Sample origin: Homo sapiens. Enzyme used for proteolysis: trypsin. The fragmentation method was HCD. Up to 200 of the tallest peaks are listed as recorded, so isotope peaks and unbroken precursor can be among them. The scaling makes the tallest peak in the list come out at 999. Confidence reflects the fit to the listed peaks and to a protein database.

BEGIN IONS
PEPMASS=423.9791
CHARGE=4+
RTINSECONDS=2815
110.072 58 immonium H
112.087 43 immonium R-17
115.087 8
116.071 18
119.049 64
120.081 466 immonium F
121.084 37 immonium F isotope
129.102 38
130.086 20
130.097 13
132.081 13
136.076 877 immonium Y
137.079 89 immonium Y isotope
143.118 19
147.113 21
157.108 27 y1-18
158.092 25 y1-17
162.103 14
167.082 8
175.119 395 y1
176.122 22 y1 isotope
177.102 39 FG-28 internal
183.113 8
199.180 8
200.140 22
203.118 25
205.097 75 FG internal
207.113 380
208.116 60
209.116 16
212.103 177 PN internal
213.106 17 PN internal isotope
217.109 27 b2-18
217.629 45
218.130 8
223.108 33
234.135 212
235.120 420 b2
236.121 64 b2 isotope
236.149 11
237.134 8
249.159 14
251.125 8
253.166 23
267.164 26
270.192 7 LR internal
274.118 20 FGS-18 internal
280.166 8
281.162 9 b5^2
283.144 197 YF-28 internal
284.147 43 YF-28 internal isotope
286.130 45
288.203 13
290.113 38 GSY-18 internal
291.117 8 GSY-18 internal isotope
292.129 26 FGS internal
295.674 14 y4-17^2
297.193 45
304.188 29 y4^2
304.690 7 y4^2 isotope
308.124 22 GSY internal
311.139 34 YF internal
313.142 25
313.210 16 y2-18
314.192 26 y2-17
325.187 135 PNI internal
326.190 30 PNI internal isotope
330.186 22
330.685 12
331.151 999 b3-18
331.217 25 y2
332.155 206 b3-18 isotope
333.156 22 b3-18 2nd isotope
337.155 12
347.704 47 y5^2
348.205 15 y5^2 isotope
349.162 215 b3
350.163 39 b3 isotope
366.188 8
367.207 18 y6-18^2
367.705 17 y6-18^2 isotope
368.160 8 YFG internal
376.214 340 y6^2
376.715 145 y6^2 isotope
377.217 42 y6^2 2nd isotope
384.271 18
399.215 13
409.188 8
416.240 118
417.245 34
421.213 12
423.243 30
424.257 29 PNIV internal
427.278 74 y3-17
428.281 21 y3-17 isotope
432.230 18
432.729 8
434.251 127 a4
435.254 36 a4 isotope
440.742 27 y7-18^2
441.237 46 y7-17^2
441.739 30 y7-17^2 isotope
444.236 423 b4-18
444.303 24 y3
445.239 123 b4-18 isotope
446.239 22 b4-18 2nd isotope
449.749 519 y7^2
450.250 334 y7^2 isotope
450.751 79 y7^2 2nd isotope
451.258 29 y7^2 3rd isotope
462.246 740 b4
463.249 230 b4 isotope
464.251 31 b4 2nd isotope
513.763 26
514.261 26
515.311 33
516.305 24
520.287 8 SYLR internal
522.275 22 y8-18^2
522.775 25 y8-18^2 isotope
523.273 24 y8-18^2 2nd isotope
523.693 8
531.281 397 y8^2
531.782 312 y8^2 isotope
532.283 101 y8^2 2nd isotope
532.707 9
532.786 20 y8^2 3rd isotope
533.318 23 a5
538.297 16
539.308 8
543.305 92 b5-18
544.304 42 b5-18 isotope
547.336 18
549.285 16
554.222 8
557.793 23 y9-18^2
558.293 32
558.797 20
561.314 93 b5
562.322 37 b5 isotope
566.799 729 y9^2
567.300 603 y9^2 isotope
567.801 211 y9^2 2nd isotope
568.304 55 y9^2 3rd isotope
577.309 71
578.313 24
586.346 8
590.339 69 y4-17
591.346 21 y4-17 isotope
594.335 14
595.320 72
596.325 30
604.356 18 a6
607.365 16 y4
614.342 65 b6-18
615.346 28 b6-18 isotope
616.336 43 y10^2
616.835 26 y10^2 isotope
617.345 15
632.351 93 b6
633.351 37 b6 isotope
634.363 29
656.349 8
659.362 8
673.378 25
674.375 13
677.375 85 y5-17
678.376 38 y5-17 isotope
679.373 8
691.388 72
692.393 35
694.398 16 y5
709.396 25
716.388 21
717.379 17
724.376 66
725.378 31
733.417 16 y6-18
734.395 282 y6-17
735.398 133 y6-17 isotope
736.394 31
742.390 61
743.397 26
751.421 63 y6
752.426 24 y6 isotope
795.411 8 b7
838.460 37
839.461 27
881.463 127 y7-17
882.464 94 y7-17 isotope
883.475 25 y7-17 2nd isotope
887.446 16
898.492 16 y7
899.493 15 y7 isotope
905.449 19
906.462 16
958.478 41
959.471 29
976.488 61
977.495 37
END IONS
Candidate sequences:
1) HPNIVAYFGSYLRR (0.99)
PTMs: none | Formula: C79H117N23O19 | Mass error: -1.4 ppm | Order not fixed by the main ion series: H1-P2